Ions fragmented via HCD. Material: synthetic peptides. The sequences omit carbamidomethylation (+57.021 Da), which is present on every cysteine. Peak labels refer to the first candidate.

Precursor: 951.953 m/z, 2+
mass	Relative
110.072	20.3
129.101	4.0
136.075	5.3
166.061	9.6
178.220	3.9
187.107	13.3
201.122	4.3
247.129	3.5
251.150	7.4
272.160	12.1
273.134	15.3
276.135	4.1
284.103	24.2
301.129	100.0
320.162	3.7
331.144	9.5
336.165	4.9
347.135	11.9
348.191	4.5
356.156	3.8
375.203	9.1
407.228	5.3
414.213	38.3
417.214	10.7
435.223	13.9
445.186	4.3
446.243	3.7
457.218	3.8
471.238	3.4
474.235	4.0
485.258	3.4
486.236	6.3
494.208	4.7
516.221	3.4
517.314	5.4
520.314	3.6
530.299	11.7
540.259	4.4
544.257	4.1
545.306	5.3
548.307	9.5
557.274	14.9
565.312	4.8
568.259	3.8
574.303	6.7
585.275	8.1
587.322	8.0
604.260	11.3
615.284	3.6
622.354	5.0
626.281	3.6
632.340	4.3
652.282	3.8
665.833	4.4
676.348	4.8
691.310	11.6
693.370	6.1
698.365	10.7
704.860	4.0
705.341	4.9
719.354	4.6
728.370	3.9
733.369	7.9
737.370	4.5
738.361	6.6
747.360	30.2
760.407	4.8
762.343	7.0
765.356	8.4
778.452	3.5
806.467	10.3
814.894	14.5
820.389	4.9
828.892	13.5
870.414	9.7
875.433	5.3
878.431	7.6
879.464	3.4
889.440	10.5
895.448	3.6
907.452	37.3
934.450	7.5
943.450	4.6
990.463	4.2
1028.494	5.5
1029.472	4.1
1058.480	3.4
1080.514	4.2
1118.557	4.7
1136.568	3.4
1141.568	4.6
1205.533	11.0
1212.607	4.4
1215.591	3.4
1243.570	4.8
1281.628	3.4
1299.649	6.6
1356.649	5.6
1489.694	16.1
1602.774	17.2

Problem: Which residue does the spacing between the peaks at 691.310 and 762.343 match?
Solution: A gap of 71.033 fits alanine (A), residue mass 71.037.

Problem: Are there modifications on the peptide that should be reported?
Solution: No, nothing to report.

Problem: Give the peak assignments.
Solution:
ion	m/z
y2	247.129
y6	691.310
y7	762.343
y8	875.433
y9	990.463
y11	1205.533
y14	1489.694
y15	1602.774
y16^2+	870.414
b2	301.129
b3	414.213
b4	471.238
b5	585.275
b6	698.365
b9	1028.494
b10	1141.568
b11	1212.607
b12	1299.649
b14^2+	747.360
b15^2+	828.892
b16^2+	878.431
b5-NH3	568.259
b8-H2O	895.448
b12-H2O	1281.628
b14-H2O^2+	738.361
b15-NH3^2+	820.389
a2	273.134
precursor-NH3^2+	943.450
int. LS	201.122
int. HL	251.150
int. LAS	272.160
int. GYV	320.162
int. SHGY	445.186
int. HGYV	457.218
immonium H	110.072
immonium Y	136.075

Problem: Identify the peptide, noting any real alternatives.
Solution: YHLGNLSQDLASHGYVE (confidence 99%)

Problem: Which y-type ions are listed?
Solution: y2, y6, y7, y8, y9, y11, y14, y15 and y16.

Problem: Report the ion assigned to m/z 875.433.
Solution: The peak at m/z 875.433 belongs to y8, i.e. the last 8 residues (LASHGYVE), charge 1+.

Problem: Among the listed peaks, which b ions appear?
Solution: b2, b3, b4, b5, b6, b9, b10, b11, b12, b14, b15 and b16.